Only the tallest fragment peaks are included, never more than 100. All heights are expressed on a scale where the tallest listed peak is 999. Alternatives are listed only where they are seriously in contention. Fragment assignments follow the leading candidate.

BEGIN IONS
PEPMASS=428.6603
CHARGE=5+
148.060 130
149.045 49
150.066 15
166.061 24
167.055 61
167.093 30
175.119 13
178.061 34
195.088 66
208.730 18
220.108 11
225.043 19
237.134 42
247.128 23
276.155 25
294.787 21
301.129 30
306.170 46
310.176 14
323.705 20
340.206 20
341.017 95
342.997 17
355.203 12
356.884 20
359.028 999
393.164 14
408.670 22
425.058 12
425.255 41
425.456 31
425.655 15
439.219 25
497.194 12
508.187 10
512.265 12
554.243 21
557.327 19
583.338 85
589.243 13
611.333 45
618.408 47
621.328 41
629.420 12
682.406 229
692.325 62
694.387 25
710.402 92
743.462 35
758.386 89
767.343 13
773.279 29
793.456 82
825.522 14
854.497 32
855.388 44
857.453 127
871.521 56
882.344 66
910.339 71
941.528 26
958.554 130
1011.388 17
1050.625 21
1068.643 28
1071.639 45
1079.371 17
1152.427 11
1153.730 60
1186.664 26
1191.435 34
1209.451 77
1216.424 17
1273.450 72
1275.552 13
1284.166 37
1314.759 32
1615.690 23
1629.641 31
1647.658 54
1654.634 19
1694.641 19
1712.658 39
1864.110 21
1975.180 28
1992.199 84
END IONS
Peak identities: {"y1 +R": 175.119, "y5": 629.420, "y6 +N": 743.462, "y7 +Q": 871.521, "y8 +S": 958.554, "y9 +I": 1071.639, "y10 +D": 1186.664, "y11 +K": 1314.759, "y15": 1864.110, "y16 +K": 1992.199, "b6": 825.522, "b8 +KD": 1068.643, "b8+++": 356.884, "y8-NH3": 941.528, "y16-NH3": 1975.180, "b8-H2O": 1050.625, "prec-H2O^5": 425.058, "prec-NH3^5": 425.255, "prec-NH3^5 isotope": 425.456, "prec-NH3^5 2nd isotope": 425.655}
Candidates, best first:
- FKRKHKKDISQNKRAVR: 90%
Formula: C93H163N35O23 | Calculated mass: 2138.2661 Da | Matched intensity: 16% | Order taken from the database: R3-K6, K13-V16

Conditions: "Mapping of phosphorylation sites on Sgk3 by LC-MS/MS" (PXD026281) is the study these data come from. The sample under study is from Homo sapiens. Sample conditions: strain: HEK 293T cells (expression host); material: purified recombinant Sgk3 protein; extract: GluC digest. enzyme=Glu-C. Recorded on Q Exactive. The software merged each recognised isotope cluster into one peak at charge 1.